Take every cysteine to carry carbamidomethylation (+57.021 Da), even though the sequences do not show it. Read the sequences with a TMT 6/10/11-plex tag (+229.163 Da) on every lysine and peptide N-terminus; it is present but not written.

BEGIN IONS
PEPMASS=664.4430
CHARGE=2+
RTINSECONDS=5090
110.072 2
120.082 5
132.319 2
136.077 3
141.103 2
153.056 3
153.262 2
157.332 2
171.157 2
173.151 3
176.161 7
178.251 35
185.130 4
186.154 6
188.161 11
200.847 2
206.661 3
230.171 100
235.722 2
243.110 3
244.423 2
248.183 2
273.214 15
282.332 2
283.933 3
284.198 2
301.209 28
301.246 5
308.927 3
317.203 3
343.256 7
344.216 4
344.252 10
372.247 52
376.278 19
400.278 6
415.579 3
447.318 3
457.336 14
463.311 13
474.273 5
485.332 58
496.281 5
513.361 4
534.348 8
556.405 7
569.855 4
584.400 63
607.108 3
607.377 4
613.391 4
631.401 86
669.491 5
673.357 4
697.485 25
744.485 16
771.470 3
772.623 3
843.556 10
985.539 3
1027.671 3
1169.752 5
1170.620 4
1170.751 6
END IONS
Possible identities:
1. AVLALPSAK, leaning
Measured neutral mass: 1326.871 Da
Peak assignments:
cleaved tag: 230.17
a1: 273.21
int. VLA: 284.20
b1: 301.21
y1: 376.28
b2: 400.28
y2: 447.32
b3: 513.36
y3: 534.35
a4: 556.41
b4: 584.40
y4-H2O: 613.39
y4: 631.40
a5: 669.49
b5: 697.49
y5: 744.49
y8: 1027.67

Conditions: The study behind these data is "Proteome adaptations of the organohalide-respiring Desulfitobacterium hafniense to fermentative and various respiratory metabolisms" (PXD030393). Source organism: Desulfitobacterium hafniense DCB-2. Conditions of this sample: strain: DCB-2; material: cells; extract: OFF-Gel peptide fraction; fraction: 12. Proteins were subjected to digestion with trypsin. The spectra come from Orbitrap Fusion Lumos, and fragmentation was by HCD.